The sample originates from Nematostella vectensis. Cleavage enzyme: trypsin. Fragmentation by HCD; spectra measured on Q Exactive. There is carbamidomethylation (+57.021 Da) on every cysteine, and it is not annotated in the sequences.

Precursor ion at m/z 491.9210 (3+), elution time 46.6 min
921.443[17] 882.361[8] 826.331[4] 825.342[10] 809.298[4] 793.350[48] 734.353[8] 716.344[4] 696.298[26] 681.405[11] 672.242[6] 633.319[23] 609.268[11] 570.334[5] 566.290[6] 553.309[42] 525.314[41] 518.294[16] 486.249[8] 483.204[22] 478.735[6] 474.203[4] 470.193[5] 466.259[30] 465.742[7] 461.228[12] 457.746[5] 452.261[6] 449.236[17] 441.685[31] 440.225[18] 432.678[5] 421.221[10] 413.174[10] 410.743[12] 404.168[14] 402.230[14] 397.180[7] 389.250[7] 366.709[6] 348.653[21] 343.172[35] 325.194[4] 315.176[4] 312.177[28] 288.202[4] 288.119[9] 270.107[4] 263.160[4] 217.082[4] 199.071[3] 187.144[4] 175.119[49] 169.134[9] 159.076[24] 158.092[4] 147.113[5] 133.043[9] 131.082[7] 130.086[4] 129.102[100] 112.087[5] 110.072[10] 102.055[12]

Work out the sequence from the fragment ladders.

For precursor m/z 491.9210 and charge 3+: neutral mass 1472.741 Da.

y series (read from the C-terminus; start 19.018, water plus a proton):
y1 175.119: +156.101 = R
y2 288.202: +113.083 = L/I
y3 389.250: +101.048 = T
y4 518.294: +129.044 = E
y5 633.319: +115.025 = D
y6 793.350: +160.031 = C(+57.02)
y7 921.443: +128.093 = K
The gap from the last y ion to the whole peptide (MH+) is 552.31, which corresponds to a stretch that the mass alone does not identify

Reading from the N-terminal end, the b series starts at a proton (1.007):
b ion 343.172: +342.165 = possibly R + W (order not shown)
b ion 440.225: +97.053 = P
b ion 553.309: +113.084 = L/I
b ion 681.405: +128.096 = K

From these steps alone: [342.165]PLKCDETLR. L = Leu or Ile.

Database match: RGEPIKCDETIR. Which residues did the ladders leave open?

342.165 = RGE (calculated 342.165)
Whole peptide: calculated 1472.741 Da, measured 1472.741.

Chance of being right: 0.99
Annotation:
mz,ion
175.119,y1
793.350,y6
553.309,b5
525.314,a5
343.172,b3
633.319,y5
440.225,b4
921.443,y7
518.294,y4
102.055,imm E
461.228,y7^2+
681.405,b6
421.221,b7^2+
133.043,imm C(cam)
486.249,precursor-NH3^3+
389.250,y3
397.180,y6^2+
566.290,y9^2+
478.735,b8^2+
112.087,imm R-NH3
158.092,y1-NH3
288.202,y2
315.176,a3